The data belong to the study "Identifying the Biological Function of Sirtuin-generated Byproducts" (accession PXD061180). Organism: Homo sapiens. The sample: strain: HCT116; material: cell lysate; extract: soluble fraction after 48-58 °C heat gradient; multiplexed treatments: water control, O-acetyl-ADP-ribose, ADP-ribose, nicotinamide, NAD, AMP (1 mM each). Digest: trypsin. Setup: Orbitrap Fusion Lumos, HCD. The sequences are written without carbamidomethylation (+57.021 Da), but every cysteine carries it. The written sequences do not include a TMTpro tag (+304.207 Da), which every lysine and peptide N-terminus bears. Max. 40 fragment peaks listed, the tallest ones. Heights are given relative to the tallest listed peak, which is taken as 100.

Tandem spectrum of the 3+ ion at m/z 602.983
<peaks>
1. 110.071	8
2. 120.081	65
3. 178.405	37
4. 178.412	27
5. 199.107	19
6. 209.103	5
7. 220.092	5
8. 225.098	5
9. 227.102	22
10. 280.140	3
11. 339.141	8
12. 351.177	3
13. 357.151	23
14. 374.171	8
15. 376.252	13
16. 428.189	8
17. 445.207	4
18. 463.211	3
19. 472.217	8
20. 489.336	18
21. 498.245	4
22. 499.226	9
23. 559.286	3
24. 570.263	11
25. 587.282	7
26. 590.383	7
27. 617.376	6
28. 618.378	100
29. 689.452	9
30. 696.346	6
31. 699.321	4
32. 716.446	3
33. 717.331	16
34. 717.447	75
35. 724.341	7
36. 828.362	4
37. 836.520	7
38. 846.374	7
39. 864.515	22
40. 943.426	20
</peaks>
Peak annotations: 110.071 = imm H; 120.081 = imm F; 199.107 = internal PE-CO; 209.103 = internal AH; 220.092 = y2+; 225.098 = internal HS; 227.102 = internal PE; 280.140 = internal AAH; 339.141 = y3-H2O+; 351.177 = internal AAAH; 357.151 = y3+; 374.171 = internal FPE; 376.252 = b1+; 428.189 = y4+; 445.207 = internal PEFA; 463.211 = y9-H2O++; 472.217 = y9++; 489.336 = b2+; 499.226 = y5+; 570.263 = y6+; 587.282 = internal PEFAAA; 590.383 = a3+; 618.378 = b3+; 689.452 = a4+; 699.321 = y7-H2O+; 717.331 = y7+; 717.447 = b4+; 828.362 = y8-H2O+; 836.520 = a5+; 846.374 = y8+; 864.515 = b5+; 943.426 = y9+
Proposed sequence: ALEVFPEFAAAHSN, 99%
PTMs: only the fixed ones
Formula: C77[13C]7H124N18[15N]2O24
Bond coverage: 12 of 13
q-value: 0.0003
Protein: UDP-N-acetylglucosamine--peptide N-acetylglucosaminyltransferase 110 kDa subunit (OGT, O15294)
Observed mass: 1805.927 Da
Residues whose order the peaks leave open: S13-N14